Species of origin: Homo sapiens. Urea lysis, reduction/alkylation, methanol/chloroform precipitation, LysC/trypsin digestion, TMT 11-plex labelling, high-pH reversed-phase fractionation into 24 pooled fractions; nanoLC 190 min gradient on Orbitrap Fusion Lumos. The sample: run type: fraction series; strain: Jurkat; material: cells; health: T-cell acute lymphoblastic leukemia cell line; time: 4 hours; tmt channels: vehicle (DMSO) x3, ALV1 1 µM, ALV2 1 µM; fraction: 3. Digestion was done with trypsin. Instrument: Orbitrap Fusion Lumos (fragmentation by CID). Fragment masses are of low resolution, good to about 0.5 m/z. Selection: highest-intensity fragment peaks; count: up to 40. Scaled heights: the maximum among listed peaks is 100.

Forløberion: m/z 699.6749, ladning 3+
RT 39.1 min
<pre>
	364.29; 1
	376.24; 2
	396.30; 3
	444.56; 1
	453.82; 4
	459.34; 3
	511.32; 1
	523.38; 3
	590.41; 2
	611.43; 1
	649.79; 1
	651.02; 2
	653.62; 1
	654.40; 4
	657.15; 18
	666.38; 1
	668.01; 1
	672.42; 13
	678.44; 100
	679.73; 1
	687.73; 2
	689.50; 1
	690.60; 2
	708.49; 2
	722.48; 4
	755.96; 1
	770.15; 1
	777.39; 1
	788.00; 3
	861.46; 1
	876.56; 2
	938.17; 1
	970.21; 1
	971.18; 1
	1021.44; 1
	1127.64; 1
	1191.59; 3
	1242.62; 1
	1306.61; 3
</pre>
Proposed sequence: [TMT6plex]-DVM[Oxidation]EGVTVDDHMM[Oxidation]K[TMT6plex] [95%]
Modifications: a TMT 6/10/11-plex tag on the N-terminus, oxidation on M3, oxidation on M13 and a TMT 6/10/11-plex tag on K14
Molecular formula: C81[13C]8H147N19[15N]2O30S3
Calculated mass: 2095.9994 Da
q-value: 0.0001
Protein's organism: Homo sapiens
Fragment assignments:
- 396.30: y(4)^2+
- 453.82: y(5)^2+
- 523.38: y(2)
- 654.40: y(3)
- 722.48: b(11)^2+
- 788.00: b(12)^2+
- 876.56: b(6)
- 1191.59: b(9)
- 1306.61: b(10)